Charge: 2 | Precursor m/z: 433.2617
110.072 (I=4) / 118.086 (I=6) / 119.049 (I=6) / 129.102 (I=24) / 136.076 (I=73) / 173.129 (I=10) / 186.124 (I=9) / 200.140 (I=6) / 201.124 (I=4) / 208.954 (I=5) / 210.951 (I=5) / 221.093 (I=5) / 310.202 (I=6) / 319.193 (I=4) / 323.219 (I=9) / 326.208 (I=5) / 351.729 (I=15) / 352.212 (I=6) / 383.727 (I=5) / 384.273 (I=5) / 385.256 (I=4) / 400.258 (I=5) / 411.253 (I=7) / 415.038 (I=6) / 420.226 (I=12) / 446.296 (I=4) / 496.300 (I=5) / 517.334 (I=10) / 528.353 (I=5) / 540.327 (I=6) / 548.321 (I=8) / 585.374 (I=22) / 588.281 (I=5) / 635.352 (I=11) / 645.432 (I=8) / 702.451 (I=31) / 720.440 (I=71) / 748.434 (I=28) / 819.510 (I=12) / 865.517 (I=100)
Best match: YGKAKSIV (99%)
Molecular formula: C40H68N10O11; Calculated mass: 864.5069 Da; Precursor mass error: +2.2 ppm; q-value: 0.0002
Ions assigned: 865.517 is precursor, 136.076 is Y immonium, 720.440 is a7, 702.451 is y7, 748.434 is b7, 351.729 is y7(2+), 420.226 is b4, 635.352 is b6, 517.334 is y5, 323.219 is y6(2+), 645.432 is y6, 548.321 is b5, 118.086 is y1, 221.093 is b2, 400.258 is internal AKSI, 385.256 is internal GKAK, 446.296 is y4

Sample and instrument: The sample material stems from Homo sapiens. The sample: material: primary tumor tissue (colon); clinical group: colorectal signet ring cell carcinoma; extract: HLA class I peptides (W6/32 immunoprecipitation). The analysis was done without digesting the sample with a protease. Measurements were performed with Orbitrap Ascend as the instrument.